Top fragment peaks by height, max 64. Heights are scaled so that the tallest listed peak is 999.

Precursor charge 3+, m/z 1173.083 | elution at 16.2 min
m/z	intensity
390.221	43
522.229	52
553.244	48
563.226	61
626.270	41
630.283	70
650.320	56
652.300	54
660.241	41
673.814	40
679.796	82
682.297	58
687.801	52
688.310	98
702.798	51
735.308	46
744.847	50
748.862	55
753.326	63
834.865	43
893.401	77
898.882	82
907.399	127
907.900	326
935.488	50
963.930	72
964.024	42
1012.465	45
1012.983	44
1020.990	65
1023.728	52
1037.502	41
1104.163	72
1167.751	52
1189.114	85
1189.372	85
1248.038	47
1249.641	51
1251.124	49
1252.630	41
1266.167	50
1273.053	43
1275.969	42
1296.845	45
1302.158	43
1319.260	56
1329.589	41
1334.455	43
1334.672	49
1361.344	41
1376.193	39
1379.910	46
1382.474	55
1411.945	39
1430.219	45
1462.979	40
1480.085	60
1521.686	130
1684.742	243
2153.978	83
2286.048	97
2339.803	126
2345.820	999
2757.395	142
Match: unknown

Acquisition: Protein cleavage by trypsin.